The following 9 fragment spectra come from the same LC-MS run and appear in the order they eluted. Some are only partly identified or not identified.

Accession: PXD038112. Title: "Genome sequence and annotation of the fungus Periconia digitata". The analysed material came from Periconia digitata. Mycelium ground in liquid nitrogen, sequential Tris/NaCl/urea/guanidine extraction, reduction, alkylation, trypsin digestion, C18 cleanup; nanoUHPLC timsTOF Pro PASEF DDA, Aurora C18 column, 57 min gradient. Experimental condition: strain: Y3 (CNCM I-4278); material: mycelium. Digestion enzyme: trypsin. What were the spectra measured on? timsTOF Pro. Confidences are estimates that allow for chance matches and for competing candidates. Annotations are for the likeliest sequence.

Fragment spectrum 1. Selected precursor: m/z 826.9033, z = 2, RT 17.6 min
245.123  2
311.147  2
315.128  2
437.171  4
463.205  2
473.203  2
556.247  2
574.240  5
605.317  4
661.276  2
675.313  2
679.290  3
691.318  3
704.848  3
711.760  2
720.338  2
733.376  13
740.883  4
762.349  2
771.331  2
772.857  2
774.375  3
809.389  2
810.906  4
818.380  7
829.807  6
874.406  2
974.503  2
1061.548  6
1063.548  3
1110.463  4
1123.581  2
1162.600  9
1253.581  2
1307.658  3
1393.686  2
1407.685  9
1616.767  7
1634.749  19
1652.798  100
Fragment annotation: [(605.317, "y5+"), (733.376, "y6+"), (974.503, "y8+"), (1061.548, "y9+"), (1162.600, "y10+"), (1407.685, "y13+"), (679.290, "b8+"), (245.123, "y2-NH3+"), (774.375, "y15-H2O++"), (473.203, "b6-H2O+"), (574.240, "b7-H2O+"), (661.276, "b8-H2O+"), (818.380, "prec-NH3++"), (1652.798, "prec+")]
Putative IDs:
* SSATGSTSQLQTLESR (fairly high, 90%)
Molecular formula: C65H113N21O29; Organism: Periconia digitata

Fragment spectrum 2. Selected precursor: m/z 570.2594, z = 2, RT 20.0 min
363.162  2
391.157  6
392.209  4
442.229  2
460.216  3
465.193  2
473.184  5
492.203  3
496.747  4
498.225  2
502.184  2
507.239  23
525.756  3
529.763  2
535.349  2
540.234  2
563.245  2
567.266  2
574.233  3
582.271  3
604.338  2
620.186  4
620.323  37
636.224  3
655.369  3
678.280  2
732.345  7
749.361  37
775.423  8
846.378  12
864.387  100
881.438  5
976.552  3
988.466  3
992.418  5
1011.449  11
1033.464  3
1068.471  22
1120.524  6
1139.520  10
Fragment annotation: [(392.209, "y4+"), (507.239, "y5+"), (620.323, "y6+"), (749.361, "y7+"), (864.387, "y8+"), (1011.449, "y9+"), (1068.471, "y10+"), (391.157, "b4+"), (732.345, "y7-NH3+"), (846.378, "y8-H2O+"), (502.184, "b5-H2O+"), (363.162, "a4+"), (473.184, "internal DELD")]
Putative IDs:
* AGFDELDTSGK (high, 99%)
Molecular formula: C48H74N12O20; Organism: Periconia digitata

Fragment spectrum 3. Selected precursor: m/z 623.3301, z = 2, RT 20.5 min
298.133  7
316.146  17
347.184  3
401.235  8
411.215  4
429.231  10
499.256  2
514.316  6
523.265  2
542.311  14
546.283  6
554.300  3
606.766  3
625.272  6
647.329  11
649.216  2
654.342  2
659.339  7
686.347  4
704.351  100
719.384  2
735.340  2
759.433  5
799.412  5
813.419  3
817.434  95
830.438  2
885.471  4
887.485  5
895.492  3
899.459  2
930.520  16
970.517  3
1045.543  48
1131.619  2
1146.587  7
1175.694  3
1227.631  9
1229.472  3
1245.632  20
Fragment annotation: [(546.283, "y5+"), (647.329, "y6+"), (704.351, "y7+"), (817.434, "y8+"), (930.520, "y9+"), (1045.543, "y10+"), (1146.587, "y11+"), (316.146, "b3+"), (429.231, "b4+"), (542.311, "b5+"), (970.517, "b10+"), (686.347, "y7-H2O+"), (298.133, "b3-H2O+"), (411.215, "b4-H2O+"), (401.235, "a4+"), (514.316, "a5+")]
Putative IDs:
* VTDILGTAQAEK (high, 99%)
Molecular formula: C53H92N14O20; Organism: Periconia digitata

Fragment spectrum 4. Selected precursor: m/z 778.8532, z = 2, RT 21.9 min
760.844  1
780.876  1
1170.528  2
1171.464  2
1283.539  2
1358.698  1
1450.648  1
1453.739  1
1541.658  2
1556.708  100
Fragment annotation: [(1170.528, "y10+"), (1283.539, "b12+")]
Putative IDs:
* GDTISHDDVDDLVR (low, 60%)
* other (low, 40%)

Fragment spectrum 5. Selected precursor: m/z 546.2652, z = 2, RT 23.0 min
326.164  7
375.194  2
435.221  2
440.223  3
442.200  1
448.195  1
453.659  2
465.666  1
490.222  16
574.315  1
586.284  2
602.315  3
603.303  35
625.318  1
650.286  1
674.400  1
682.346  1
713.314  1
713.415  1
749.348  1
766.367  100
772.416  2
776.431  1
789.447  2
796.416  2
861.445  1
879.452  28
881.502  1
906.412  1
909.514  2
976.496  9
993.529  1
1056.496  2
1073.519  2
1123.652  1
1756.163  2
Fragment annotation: [(375.194, "y3+"), (490.222, "y4+"), (603.303, "y5+"), (766.367, "y6+"), (879.452, "y7+"), (440.223, "y7++"), (976.496, "y8+"), (326.164, "b3+"), (602.315, "b5+"), (586.284, "y5-NH3+"), (749.348, "y6-NH3+"), (861.445, "y7-H2O+"), (574.315, "a5+")]
Putative IDs:
* DPIYIDAER (high, 99%)
Molecular formula: C48H74N12O17; Organism: Periconia digitata

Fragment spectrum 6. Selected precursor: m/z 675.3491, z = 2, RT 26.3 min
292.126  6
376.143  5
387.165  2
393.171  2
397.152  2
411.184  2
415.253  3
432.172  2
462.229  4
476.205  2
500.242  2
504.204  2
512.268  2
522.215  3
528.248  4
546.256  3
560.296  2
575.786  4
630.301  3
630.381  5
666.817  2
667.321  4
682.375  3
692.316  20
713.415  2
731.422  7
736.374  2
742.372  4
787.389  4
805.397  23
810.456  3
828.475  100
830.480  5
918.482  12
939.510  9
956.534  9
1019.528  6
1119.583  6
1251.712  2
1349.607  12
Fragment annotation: [(630.381, "y6+"), (731.422, "y7+"), (828.475, "y8+"), (956.534, "y9+"), (1119.583, "y10+"), (560.296, "y10++"), (522.215, "b4+"), (713.415, "y7-H2O+"), (810.456, "y8-H2O+"), (939.510, "y9-NH3+"), (376.143, "b3-H2O+"), (504.204, "b4-H2O+"), (292.126, "internal YQ"), (393.171, "internal TYQ"), (512.268, "internal PTAEL")]
Putative IDs:
* ETYQPTAELLGK (fairly high, 90%)
Molecular formula: C60H96N14O21; Organism: Periconia digitata
Likely interfering peptide: EAMTLITEEASR (2+, m/z 675.83): y4+ 462.229, b5+ 546.256, y6+ 692.316, y7+ 805.397, y8+ 918.482, y9+ 1019.528

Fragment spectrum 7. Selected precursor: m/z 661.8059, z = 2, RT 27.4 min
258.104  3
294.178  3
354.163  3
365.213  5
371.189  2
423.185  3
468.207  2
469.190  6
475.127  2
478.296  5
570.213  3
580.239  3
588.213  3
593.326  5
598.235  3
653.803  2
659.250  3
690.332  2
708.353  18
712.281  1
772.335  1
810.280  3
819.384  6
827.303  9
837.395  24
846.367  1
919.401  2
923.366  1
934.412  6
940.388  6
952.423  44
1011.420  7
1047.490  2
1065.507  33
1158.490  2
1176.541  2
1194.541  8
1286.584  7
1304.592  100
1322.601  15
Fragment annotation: [(294.178, "y2+"), (365.213, "y3+"), (478.296, "y4+"), (593.326, "y5+"), (708.353, "y6+"), (837.395, "y7+"), (952.423, "y8+"), (1065.507, "y9+"), (1194.541, "y10+"), (258.104, "b2+"), (371.189, "b3+"), (690.332, "y6-H2O+"), (819.384, "y7-H2O+"), (934.412, "y8-H2O+"), (1047.490, "y9-H2O+"), (1176.541, "y10-H2O+"), (354.163, "b3-NH3+"), (468.207, "b4-H2O+"), (469.190, "b4-NH3+"), (598.235, "b5-NH3+"), (712.281, "b6-H2O+"), (827.303, "b7-H2O+"), (940.388, "b8-H2O+"), (1011.420, "b9-H2O+"), (1158.490, "b10-H2O+"), (1322.601, "prec+"), (475.127, "internal DEDD")]
Putative IDs:
* QELDEDDLAFK (high, 99%)
Molecular formula: C57H87N13O23; Organism: Periconia digitata

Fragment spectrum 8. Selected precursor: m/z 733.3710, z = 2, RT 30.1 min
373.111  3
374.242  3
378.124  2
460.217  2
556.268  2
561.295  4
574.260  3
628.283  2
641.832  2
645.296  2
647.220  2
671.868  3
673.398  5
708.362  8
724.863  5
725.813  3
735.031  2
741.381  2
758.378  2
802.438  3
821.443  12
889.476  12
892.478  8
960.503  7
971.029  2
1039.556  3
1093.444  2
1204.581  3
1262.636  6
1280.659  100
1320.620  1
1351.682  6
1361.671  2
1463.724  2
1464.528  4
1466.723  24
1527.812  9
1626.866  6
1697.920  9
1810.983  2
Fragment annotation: [(561.295, "y7+"), (708.362, "y8+"), (821.443, "y9+"), (892.478, "y10+"), (1039.556, "y11+"), (1280.659, "y14+"), (1351.682, "y15+"), (574.260, "b6+"), (645.296, "b7+"), (758.378, "b8+"), (1262.636, "y14-H2O+"), (724.863, "prec-NH3++"), (460.217, "internal PGSFA")]
Putative IDs:
* NAPGSFALFGGSAAAK (fairly high, 90%)
Molecular formula: C66H100N18O20; Organism: Periconia digitata

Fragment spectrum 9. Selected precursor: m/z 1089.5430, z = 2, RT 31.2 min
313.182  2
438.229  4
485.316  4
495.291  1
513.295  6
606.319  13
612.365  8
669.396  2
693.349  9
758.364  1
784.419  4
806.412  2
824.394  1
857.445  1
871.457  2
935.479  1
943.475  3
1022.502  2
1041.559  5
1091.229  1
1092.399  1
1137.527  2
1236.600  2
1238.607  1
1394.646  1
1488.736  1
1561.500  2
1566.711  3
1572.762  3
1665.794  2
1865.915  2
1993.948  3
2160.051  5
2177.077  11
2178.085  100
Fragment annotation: [(438.229, "y3+"), (606.319, "y5+"), (693.349, "y6+"), (935.479, "y8+"), (1022.502, "y9+"), (1137.527, "y10+"), (1236.600, "y11+"), (1394.646, "y13+"), (1566.711, "y15+"), (1665.794, "y16+"), (1865.915, "y18+"), (1993.948, "y19+"), (313.182, "b3+"), (513.295, "b5+"), (612.365, "b6+"), (669.396, "b7+"), (784.419, "b8+"), (871.457, "b9+"), (1041.559, "b11+"), (1572.762, "b16+"), (824.394, "y16-H2O++"), (495.291, "b5-H2O+"), (2178.085, "prec+")]
Putative IDs:
* AIQSIVGDSAVDSELSPAYQK (high, 99%)
Molecular formula: C94H152N24O35; Organism: Periconia digitata